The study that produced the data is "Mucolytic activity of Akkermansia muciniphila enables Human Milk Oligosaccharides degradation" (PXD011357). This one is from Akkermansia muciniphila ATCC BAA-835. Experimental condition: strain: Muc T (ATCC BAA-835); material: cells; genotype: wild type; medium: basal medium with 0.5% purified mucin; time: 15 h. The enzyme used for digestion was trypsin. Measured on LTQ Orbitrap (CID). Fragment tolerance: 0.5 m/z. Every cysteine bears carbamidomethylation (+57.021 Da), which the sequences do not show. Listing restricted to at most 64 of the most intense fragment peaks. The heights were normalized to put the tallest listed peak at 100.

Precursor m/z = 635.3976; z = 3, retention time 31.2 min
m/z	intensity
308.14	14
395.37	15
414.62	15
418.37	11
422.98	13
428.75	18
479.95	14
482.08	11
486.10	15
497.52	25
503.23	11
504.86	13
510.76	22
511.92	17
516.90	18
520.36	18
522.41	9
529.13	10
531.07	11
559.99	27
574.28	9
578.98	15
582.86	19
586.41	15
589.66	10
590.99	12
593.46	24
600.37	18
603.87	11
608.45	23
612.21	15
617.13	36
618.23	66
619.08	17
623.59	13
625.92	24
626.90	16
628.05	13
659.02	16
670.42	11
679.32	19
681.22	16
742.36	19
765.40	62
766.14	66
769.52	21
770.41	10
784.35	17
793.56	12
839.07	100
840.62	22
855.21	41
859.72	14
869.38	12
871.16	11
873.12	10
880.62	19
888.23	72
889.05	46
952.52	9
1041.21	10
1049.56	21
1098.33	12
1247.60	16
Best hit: KVFPAIAGAPALSPKPLVK
Reliability: 99%
Modified residues: none; Monoisotopic mass: 1903.1659 Da; Mass error: +2.7 ppm; Organism: Akkermansia muciniphila; Order taken from the database: P4-A7, P10-K19
Annotation:
428.75 → b9^2
559.99 → b12-H2O^2 or y17^3
589.66 → y12^2
765.40 → y16^2
784.35 → b8
839.07 → y17^2
888.23 → y18^2
952.52 → b10 or y9
1049.56 → y10